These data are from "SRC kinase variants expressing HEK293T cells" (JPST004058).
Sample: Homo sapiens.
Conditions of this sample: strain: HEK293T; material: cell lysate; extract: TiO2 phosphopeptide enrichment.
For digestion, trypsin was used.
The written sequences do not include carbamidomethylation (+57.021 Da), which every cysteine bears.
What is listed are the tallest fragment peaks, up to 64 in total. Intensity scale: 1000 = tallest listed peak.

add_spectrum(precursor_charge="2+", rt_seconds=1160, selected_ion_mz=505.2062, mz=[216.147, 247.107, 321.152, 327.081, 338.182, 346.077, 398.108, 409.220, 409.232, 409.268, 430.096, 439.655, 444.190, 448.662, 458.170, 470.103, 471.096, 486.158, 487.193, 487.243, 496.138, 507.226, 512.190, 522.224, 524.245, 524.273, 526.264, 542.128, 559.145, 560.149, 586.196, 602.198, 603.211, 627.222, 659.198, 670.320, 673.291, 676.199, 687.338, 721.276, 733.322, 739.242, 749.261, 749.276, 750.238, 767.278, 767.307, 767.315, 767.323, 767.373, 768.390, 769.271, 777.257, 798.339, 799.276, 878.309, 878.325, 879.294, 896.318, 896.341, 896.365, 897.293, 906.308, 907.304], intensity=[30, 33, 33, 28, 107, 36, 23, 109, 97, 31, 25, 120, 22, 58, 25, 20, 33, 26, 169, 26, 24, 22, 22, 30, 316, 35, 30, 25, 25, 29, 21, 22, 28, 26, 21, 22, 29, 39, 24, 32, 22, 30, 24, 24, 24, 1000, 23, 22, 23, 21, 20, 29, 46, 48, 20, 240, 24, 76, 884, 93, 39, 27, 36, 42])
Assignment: LEY[Phospho]DAYR [likely, 65%]; or IEY[Phospho]DAYR [unlikely, 35%]
The sequence fits with Ile and with Leu.
Fragment assignments (top candidate): 338.182 y2; 409.220 y3; 524.245 y4; 767.278 y5; 896.318 y6; 448.662 y6++; 486.158 b3; 321.152 y2-NH3; 749.261 y5-H2O; 878.309 y6-H2O; 879.294 y6-NH3; 439.655 y6-H2O++; 458.170 a3; 559.145 int. EY[Phospho]DA